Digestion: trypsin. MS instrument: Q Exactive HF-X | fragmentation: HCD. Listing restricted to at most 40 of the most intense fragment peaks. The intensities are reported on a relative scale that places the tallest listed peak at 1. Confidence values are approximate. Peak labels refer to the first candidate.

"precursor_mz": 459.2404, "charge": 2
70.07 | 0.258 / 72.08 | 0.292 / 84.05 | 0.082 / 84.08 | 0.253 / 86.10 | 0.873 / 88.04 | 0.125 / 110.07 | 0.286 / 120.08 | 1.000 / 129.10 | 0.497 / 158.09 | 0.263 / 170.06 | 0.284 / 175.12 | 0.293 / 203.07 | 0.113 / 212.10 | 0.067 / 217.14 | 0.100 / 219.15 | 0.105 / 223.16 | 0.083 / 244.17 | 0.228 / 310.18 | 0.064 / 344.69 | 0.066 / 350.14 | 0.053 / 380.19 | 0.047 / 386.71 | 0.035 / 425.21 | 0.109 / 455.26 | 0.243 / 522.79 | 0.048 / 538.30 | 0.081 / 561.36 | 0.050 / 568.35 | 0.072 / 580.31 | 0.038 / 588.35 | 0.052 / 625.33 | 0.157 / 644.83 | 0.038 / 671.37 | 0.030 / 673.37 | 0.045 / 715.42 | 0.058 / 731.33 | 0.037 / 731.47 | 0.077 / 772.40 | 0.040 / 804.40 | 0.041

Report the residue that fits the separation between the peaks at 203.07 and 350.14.
The step is 147.07; phenylalanine (F) has residue mass 147.07 and matches it.

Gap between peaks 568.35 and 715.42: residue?
A residue mass of 147.07, that of phenylalanine (F), matches the observed gap of 147.07.

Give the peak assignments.
immonium F 120.08, immonium L/I 86.10, y1-H2O 129.10, immonium P 70.07, immonium K-NH3 84.08, y4 455.26, y2 244.17, immonium D 88.04, b2 203.07, y5 568.35, internal-PN 212.10, y6 715.42, b3 350.14

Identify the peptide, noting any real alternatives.
SDFLPNPK 0.99